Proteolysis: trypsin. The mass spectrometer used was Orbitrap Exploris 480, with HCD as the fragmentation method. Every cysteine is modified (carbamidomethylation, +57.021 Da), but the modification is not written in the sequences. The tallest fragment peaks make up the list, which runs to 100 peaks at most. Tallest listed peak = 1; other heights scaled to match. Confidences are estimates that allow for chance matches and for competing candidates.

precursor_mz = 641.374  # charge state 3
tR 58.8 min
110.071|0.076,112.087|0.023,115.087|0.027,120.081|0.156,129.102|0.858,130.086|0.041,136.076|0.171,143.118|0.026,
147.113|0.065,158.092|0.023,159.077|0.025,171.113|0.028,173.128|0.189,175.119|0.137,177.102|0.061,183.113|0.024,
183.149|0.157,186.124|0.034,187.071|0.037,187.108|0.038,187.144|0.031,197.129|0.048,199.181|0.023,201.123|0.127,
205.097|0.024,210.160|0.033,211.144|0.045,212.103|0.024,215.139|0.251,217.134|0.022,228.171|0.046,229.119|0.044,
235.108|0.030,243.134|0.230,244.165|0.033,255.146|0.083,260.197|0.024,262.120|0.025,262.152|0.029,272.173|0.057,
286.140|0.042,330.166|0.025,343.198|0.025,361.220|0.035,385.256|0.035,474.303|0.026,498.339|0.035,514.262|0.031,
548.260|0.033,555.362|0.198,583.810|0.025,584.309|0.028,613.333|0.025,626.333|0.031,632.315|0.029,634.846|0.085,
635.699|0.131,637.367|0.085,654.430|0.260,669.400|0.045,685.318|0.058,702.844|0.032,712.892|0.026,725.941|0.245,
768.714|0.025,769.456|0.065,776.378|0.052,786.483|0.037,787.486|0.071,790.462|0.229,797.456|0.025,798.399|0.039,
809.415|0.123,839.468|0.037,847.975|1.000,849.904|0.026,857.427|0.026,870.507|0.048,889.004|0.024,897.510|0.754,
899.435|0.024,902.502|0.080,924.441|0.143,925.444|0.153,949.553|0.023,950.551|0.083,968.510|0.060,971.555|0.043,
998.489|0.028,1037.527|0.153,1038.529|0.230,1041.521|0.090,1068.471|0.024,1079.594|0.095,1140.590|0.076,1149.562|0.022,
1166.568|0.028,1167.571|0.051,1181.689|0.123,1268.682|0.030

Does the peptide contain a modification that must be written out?
No, there is none to report.

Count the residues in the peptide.
Number of residues: 17.

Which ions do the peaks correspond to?
175.119 -> y1 +R; 272.173 -> y2 +P; 385.256 -> y3 +L; 498.339 -> y4 +L; 555.362 -> y5 +G; 654.430 -> y6 +V; 769.456 -> y7 +D; 870.507 -> y8 +T; 971.555 -> y9 +T; 1181.689 -> y11 +PI; 669.400 -> y12²⁺ +R; 725.941 -> y13²⁺ +I; 790.462 -> y14²⁺ +E; 847.975 -> y15²⁺ +D; 897.510 -> y16²⁺ +V; 228.171 -> b2 +KV; 343.198 -> b3 +D; 1268.682 -> b11; 634.846 -> b11²⁺; 712.892 -> b13²⁺ +VG; 158.092 -> y1-NH3; 255.146 -> y2-NH3; 839.468 -> y15-NH3²⁺; 889.004 -> y16-NH3²⁺; 210.160 -> b2-H2O; 211.144 -> b2-NH3; 626.333 -> b11-NH3²⁺; 635.699 -> precursor-NH3³⁺; 143.118 -> int(GL-CO); 171.113 -> int(GL); 187.144 -> int(IT-CO); 197.129 -> int(IT-H2O); 215.139 -> int(IT); 243.134 -> int(EI); 514.262 -> int(DEIR); 112.087 -> immonium R-NH3

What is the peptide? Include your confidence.
KVDEIRPITTDVGLLPR, probability 99%

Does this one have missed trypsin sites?
Yes; the enzyme missed 1, after K1.

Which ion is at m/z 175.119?
m/z 175.119 represents y1, namely the last residue (R), charge 1+.

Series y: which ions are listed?
y1, y2, y3, y4, y5, y6, y7, y8, y9, y11, y12, y13, y14, y15 and y16.